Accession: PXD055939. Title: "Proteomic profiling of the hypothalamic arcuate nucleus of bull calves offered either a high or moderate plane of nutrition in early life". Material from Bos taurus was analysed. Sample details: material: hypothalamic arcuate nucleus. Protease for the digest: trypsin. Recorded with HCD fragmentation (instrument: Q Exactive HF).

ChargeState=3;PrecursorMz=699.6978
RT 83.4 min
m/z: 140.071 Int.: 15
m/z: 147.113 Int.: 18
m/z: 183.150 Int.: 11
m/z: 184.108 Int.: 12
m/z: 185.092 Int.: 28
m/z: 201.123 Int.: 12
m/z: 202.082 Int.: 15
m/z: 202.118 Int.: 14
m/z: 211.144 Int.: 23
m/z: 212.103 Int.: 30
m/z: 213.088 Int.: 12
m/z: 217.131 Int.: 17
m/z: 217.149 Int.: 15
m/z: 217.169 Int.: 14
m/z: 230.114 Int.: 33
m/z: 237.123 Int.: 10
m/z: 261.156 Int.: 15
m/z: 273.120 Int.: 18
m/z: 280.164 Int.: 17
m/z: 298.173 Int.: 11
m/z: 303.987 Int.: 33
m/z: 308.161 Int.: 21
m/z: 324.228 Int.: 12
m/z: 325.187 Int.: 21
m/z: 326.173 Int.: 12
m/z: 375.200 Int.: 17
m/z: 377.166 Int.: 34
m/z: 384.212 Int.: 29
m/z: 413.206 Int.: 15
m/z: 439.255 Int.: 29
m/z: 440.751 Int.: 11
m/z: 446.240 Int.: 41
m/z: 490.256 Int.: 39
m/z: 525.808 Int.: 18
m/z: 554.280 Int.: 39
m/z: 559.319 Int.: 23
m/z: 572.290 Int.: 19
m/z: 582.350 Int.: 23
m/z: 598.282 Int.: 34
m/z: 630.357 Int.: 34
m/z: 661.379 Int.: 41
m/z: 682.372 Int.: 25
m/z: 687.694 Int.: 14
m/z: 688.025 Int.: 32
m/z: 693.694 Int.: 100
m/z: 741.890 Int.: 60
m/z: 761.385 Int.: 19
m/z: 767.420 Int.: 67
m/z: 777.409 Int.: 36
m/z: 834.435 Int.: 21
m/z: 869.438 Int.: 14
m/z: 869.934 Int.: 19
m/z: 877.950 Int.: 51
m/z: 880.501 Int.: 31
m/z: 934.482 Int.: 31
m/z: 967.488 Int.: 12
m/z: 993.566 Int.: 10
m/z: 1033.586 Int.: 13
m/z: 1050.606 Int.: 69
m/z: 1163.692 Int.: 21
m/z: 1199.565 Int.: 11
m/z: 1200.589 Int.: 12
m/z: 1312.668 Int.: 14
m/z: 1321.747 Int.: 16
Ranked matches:
* QTISN[+0.9840]AC[+57.0215]GTIGLIHAIANNK - 35%
Precursor neutral mass: 2096.072 Da
Ion assignments:
147.11 → y1
201.12 → int(IS)
202.12 → a2
212.10 → b2-H2O
213.09 → b2-NH3
230.11 → b2
261.16 → y2
280.16 → y5^2
325.19 → b3-H2O
326.17 → b3-NH3
375.20 → y3
384.21 → y7^2
413.21 → b4-NH3
440.75 → y8^2
446.24 → y4
525.81 → y10^2
559.32 → y5
582.35 → y11^2
598.28 → b6-H2O
630.36 → y6
661.38 → y13^2
693.69 → precursor-H2O^3
761.39 → b15-NH3^2
767.42 → y7
834.44 → y16^2
869.44 → y17-NH3^2
869.93 → y17-NH3^2 iso1
877.95 → y17^2
880.50 → y8
934.48 → y18^2
967.49 → b19-NH3^2
1033.59 → y10-NH3
1050.61 → y10
1163.69 → y11
1199.57 → b12-H2O
1312.67 → b13-H2O
1321.75 → y13